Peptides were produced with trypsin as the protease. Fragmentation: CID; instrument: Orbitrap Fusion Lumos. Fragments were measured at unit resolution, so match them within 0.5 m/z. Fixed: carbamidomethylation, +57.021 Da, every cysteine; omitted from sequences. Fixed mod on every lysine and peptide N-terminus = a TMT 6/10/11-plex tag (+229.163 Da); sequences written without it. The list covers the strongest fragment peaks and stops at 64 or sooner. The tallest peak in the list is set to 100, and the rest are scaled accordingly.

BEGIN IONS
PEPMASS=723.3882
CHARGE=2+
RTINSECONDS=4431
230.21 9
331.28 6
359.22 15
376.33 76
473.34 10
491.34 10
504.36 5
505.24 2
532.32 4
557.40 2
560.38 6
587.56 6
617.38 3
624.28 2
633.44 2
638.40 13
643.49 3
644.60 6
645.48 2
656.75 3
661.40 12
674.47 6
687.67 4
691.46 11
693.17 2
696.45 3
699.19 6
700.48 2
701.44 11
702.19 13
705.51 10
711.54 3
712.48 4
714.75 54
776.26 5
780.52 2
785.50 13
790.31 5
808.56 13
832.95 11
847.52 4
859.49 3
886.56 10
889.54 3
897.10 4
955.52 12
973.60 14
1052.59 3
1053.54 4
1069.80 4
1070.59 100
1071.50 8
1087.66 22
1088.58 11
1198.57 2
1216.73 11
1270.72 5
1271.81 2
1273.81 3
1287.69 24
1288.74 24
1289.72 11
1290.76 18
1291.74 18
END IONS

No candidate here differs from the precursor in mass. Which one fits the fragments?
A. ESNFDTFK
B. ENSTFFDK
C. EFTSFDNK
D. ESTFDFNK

B fits best. Ion matches (b and y): 7 for A, 14 for B, 4 for C and 4 for D.

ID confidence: near certain
Fragment assignments:
- y1, 376.33
- y2, 491.34
- y3, 638.40
- y4, 785.50
- y5, 886.56
- y6, 973.60
- y7, 1087.66
- b1, 359.22
- b2, 473.34
- b3, 560.38
- b4, 661.40
- b5, 808.56
- b6, 955.52
- b7, 1070.59
- b4-H2O, 643.49
- b7-H2O, 1052.59
- b7-NH3, 1053.54
- a1, 331.28
- a3, 532.32
- a4, 633.44
- a5, 780.52
- precursor-H2O²⁺, 714.75
- b7 13C, 1071.50
- y7 13C, 1088.58